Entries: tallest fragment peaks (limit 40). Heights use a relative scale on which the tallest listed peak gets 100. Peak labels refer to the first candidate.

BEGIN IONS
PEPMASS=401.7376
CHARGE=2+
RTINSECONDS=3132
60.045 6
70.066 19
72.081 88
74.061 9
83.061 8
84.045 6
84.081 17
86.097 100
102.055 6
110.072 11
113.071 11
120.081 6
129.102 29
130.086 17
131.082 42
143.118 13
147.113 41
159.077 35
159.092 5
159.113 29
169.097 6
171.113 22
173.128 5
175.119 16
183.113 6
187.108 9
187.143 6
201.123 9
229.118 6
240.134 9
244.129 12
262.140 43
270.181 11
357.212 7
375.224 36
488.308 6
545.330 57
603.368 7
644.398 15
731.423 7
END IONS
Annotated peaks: y_1 +K 147.113; y_2 +D 262.140; y_3 +L 375.224; y_4 +I 488.308; y_5 +G 545.330; y_6 +V 644.398; b_2 +AS 159.077; y_1-H2O 129.102; y_1-NH3 130.086; y_2-H2O 244.129; y_3-H2O 357.212; b_3-H2O 240.134; a_2 131.082; internal GI-CO 143.118; internal SV-CO 159.113; internal SV-H2O 169.097; internal GI 171.113; internal SV 187.108; internal LD-CO 201.123; internal LD 229.118; internal VGI 270.181; imm S 60.045; imm V 72.081; imm K-NH3 84.081; imm L/I 86.097
Matches:
1. ASVGILDK [secure]
Modified residues: none | Molecular formula: C35H63N9O12 | Monoisotopic mass: 801.4596 Da | Intensity explained: 84% | Protein match: Myosin-3 (myo-3, P12844) | Location: 750-757 | Observed mass: 801.461 Da | Residues the ladder does not order: A1-S2

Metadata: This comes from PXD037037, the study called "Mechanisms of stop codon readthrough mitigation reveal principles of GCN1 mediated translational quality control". Species in the dataset: Caenorhabditis elegans and Homo sapiens. Enzymatic digestion was performed using trypsin. Fragmentation by HCD; spectra measured on Q Exactive HF.